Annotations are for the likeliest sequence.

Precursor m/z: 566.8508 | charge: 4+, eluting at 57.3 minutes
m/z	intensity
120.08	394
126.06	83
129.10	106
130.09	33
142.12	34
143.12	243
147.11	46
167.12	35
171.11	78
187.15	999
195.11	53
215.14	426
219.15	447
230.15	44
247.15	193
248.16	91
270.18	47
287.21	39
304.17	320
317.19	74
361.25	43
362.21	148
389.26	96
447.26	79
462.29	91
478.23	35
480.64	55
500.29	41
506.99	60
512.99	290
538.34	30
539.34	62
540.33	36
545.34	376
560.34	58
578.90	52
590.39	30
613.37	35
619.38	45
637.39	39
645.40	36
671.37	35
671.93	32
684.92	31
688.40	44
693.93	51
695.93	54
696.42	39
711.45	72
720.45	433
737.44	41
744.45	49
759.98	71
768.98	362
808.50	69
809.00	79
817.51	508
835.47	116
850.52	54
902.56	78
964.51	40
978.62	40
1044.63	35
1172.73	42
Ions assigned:
147.11: y1
248.16: y2
361.25: y3
462.29: y4
590.39: y5
578.90: y10 2+
671.93: y12 2+
720.45: y13 2+
480.64: y13 3+
768.98: y14 2+
512.99: y14 3+
817.51: y15 2+
545.34: y15 3+
902.56: y17 2+
215.14: b2
362.21: b3
129.10: y1-H2O
130.09: y1-NH3
230.15: y2-H2O
711.45: y13-H2O 2+
759.98: y14-H2O 2+
808.50: y15-H2O 2+
500.29: b5-H2O
613.37: b6-H2O
187.15: a2
167.12: internal-PP-CO
195.11: internal-PP
219.15: internal-FV-CO
247.15: internal-FV
270.18: internal-VGL
304.17: internal-FVG
478.23: internal-PPPAD
120.08: F immonium
809.00: y15-H2O 2+ iso1
Shortlist:
1. TLFVGLPPPADRLAILKTITK (99%)
Molecular formula: C107H182N26O27; Calculated monoisotopic mass: 2263.3668 Da; Explained intensity: 78%; Bond coverage: 13 of 20
Likely also present: GLEFQISNVK [z=2] - b2 171.11, y4 447.26, y5 560.34, y6 688.40, y7 835.47, y8 964.51

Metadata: The specimen is from Homo sapiens. Cleavage enzyme: trypsin. Fragmentation by HCD.